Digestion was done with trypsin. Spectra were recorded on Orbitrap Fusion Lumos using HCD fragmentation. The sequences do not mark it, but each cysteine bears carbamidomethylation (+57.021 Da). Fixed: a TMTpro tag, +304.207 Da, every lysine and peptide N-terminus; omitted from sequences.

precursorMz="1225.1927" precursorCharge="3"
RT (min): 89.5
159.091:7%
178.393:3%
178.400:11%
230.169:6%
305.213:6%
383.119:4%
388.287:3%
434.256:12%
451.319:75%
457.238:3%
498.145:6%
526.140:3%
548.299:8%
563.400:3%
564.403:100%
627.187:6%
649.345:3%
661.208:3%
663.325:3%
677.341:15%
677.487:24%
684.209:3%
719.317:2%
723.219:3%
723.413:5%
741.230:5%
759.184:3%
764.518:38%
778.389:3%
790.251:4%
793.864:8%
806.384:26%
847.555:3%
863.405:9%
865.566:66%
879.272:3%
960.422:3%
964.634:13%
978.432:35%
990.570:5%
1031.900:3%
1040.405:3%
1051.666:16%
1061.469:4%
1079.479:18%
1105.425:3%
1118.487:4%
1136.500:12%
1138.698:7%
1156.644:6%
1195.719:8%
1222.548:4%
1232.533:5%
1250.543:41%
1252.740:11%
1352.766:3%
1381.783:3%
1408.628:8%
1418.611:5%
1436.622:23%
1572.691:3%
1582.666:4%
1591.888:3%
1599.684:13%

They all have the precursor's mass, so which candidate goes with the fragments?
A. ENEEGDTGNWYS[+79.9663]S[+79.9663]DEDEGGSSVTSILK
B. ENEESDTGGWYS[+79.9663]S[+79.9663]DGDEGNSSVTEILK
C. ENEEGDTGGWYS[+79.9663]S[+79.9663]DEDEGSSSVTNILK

It is A, ENEEGDTGNWYS[+79.9663]S[+79.9663]DEDEGGSSVTSILK. Matches (b and y ions) = 22 for A, 8 for B and 12 for C.

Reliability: very likely
Peak labels:
159.091: immonium W
305.213: tag ion
434.256: b1
451.319: y1
548.299: b2
564.403: y2
649.345: a3
677.341: b3
677.487: y3
764.518: y4
778.389: a4
806.384: b4
847.555: y5-H2O
863.405: b5
865.566: y5
960.422: b6-H2O
964.634: y6
978.432: b6
1051.666: y7
1061.469: b7-H2O
1079.479: b7
1118.487: b8-H2O
1136.500: b8
1138.698: y8
1195.719: y9
1222.548: a9
1232.533: b9-H2O
1250.543: b9
1252.740: y10
1381.783: y11
1408.628: a10
1418.611: b10-H2O
1436.622: b10
1582.666: b11-NH3
1599.684: b11